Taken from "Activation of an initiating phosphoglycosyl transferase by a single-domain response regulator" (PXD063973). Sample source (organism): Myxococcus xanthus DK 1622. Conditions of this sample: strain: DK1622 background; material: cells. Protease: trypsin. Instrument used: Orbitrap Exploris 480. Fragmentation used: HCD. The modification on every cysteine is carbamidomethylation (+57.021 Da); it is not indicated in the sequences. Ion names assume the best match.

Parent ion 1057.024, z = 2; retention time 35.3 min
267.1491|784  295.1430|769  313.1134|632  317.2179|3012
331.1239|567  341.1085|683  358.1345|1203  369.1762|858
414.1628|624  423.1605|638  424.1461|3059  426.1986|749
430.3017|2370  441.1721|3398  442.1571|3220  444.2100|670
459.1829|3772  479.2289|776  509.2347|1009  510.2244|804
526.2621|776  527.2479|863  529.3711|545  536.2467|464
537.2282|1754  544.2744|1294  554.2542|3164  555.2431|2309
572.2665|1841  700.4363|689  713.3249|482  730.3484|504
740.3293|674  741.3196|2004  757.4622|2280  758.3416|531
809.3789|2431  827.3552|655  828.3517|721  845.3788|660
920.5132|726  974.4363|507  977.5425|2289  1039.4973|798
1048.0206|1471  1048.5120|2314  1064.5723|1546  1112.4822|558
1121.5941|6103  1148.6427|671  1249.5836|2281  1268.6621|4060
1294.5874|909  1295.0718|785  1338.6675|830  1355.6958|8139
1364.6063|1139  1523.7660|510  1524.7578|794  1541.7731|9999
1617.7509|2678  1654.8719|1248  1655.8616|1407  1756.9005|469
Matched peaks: 317.22 y3; 430.30 y4; 529.37 y5; 700.44 y7; 757.46 y8; 920.51 y9; 977.54 y10; 1064.57 y11; 1121.59 y12; 1268.66 y13; 1355.70 y14; 1541.77 y15; 358.13 b3; 459.18 b4; 572.27 b5; 758.34 b6; 845.38 b7; 1338.67 y14-NH3; 1523.77 y15-H2O; 1524.76 y15-NH3; 341.11 b3-NH3; 441.17 b4-H2O; 442.16 b4-NH3; 554.25 b5-H2O; 555.24 b5-NH3; 740.33 b6-H2O; 741.32 b6-NH3; 828.35 b7-NH3; 974.44 b8-H2O; 544.27 a5; 730.35 a6; 1048.02 p-H2O++; 1048.51 p-NH3++; 313.11 int. DNT-H2O; 331.12 int. DNT; 444.21 int. DNTI
Leading candidate: QDNTIWSFGSGYGGNVLLGK [0.99]
Chemical formula: C95H141N25O30 | Theoretical neutral mass: 2112.0276 Da | Matched intensity: 71% | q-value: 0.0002 | Protein: Phosphoenolpyruvate carboxykinase [GTP] (pckG, Q1DCV2) | Species: Myxococcus xanthus | Precursor neutral mass: 2112.033 Da | Specificity: one end was not made by the enzyme | Order not shown by the fragments: Q1-N3, G14-N15, L18-K20